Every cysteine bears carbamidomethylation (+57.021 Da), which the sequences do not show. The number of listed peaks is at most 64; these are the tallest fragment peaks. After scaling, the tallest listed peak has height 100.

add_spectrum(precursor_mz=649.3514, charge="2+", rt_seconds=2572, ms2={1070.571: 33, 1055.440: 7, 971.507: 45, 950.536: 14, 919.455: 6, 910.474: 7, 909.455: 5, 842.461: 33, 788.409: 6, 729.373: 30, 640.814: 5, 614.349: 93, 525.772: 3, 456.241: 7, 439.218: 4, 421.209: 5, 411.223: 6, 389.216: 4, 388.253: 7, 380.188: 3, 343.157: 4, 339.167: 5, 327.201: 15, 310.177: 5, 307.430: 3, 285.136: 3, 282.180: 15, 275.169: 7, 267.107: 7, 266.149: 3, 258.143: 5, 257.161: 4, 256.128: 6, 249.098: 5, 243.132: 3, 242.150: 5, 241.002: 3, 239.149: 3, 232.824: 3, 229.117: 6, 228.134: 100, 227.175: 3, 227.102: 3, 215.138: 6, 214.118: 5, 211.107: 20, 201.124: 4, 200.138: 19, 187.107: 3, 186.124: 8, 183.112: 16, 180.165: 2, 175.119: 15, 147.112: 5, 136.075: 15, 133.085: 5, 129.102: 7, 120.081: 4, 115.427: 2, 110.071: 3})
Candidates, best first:
1. LNVEIDPEIQK (leaning, 80%)
2. LNVELDPEIQK (doubtful, 15%)
Measured neutral mass: 1296.688 Da
Matched peaks for the leading candidate:
mz,ion
129.102,y1-H2O
147.112,y1
186.124,internal NV-CO
200.138,a2
201.124,internal VE-CO
211.107,b2-NH3
214.118,internal NV
215.138,internal EI-CO
227.102,internal PE
228.134,b2
229.117,internal VE
242.150,internal IQ
243.132,internal EI
257.161,y2-H2O
258.143,y2-NH3
275.169,y2
310.177,b3-NH3
327.201,b3
343.157,internal NVE
388.253,y3
439.218,b4-NH3
456.241,b4
614.349,y5
729.373,y6
842.461,y7
971.507,y8
1070.571,y9

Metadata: The sample under study is from Homo sapiens. Peptides were fragmented with HCD.